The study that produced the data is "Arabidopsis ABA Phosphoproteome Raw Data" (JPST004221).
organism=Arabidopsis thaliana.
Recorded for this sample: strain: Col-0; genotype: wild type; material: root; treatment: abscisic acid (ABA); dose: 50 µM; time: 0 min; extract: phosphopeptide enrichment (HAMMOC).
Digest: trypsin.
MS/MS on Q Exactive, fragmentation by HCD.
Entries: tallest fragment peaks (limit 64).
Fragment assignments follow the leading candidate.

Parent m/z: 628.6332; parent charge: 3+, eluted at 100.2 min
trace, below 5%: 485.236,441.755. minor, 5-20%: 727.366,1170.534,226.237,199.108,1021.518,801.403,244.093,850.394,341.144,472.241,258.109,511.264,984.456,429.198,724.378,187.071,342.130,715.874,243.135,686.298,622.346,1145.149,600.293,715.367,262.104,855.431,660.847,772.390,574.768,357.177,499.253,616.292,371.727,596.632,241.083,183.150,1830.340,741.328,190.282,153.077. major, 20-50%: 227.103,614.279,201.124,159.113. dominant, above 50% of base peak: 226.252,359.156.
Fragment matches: 201.12 = a2 | 244.09 = y2-H2O | 262.10 = y2 | 341.14 = y3-H2O | 342.13 = y3-NH3 | 357.18 = b3 | 359.16 = y3 | 429.20 = EGEI internal | 472.24 = y4 | 485.24 = b4 | 499.25 = LQQE internal | 614.28 = b5 | 727.37 = b6 | 984.46 = b8 | 1170.53 = b10
Putative peptide: DLQQEIQEGEIEIPEN
How sure: 99%
Elemental formula: C79H126N20O33
Theoretical neutral mass: 1882.8796 Da
Mass error: -1.0 ppm
Species: Arabidopsis thaliana
Observed mass: 1882.878 Da
Residues the ladder does not order: D1-Q3, Q7-E8, G9-E10, I11-E12, E15-N16